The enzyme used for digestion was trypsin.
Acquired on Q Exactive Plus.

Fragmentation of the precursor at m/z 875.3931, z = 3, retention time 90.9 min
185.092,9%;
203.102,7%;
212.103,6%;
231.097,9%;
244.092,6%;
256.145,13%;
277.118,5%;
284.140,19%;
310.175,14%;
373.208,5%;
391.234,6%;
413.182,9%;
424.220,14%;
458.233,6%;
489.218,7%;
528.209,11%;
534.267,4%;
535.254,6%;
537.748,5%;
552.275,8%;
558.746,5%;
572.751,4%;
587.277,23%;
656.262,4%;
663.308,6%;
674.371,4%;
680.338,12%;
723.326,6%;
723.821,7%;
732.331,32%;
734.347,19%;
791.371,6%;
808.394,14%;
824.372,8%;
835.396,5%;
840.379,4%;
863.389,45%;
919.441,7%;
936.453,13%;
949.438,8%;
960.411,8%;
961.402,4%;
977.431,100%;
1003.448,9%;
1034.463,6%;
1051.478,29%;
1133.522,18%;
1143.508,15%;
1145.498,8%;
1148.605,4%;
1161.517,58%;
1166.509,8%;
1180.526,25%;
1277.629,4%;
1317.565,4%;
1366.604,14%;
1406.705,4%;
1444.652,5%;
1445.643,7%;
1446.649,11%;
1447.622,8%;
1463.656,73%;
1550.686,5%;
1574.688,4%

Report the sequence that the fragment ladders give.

Since the precursor at m/z 875.3931 has charge 3+, its neutral mass is 2623.157 Da.

y series, read from the C-terminus, beginning at water plus a proton (19.018):
y2 310.175: +291.157 = a gap (could be K + Y, in either order)
y3 424.220: +114.045 = N
y4 552.275: +128.055 = Q
y5 680.338: +128.063 = Q
y6 808.394: +128.056 = Q
y7 936.453: +128.059 = Q
y8 1051.478: +115.025 = D
y9 1180.526: +129.048 = E
y10 1366.604: +186.078 = W
y11 1463.656: +97.052 = P
y12 1550.686: +87.030 = S
Intact peptide (MH+) less the final y ion: 1073.48 = an open gap

Starting from a proton (1.007), the b series reads from the N-terminus:
b? 458.233: +457.226 = an open gap
b? 587.277: +129.044 = E
b? 734.347: +147.070 = F
b? 863.389: +129.042 = E
b? 977.431: +114.042 = N
b? 1161.517: +184.086 = a gap (could be P + S, in either order)
b? 1444.652: +283.135 = a gap (could be P + W, in either order)

From b 977.431, y 1550.686 and the neutral mass: 97.06 = P

Putting the steps together: <gap 457.226>EFENPSPWEDQQQQN<gap 291.157>. This is not a full sequence.

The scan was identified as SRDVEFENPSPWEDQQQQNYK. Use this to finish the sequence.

The gap of 457.226 is SRDV, calculated 457.228.
The gap of 291.157 is YK, calculated 291.158.
Its calculated mass is 2623.158 Da, and the precursor gives 2623.157.

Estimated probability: 99%
Assigned peaks: int. PS at 185.09, int. NP at 212.10, int. EN at 244.09, int. PW-CO at 256.15, int. EF at 277.12, int. PW at 284.14, y2 at 310.18, int. PWE at 413.18, y3 at 424.22, b4 at 458.23, b8²⁺ at 489.22, int. PWED at 528.21, y4-H2O at 534.27, y4-NH3 at 535.25, b9²⁺ at 537.75, y4 at 552.28, b10-NH3²⁺ at 572.75, b5 at 587.28, y5-NH3 at 663.31, y5 at 680.34, y11-H2O²⁺ at 723.33, y11-NH3²⁺ at 723.82, y11²⁺ at 732.33, b6 at 734.35, y6-NH3 at 791.37, y6 at 808.39, y13²⁺ at 824.37, a7 at 835.40, b7 at 863.39, y7 at 936.45, a8 at 949.44, b8-NH3 at 960.41, b8 at 977.43, y8-NH3 at 1034.46, y8 at 1051.48, a10 at 1133.52, b10-H2O at 1143.51, b10 at 1161.52, y9 at 1180.53, y10 at 1366.60, b12 at 1444.65, y11-H2O at 1445.64, y11-H2O iso1 at 1446.65, y11 at 1463.66, y12 at 1550.69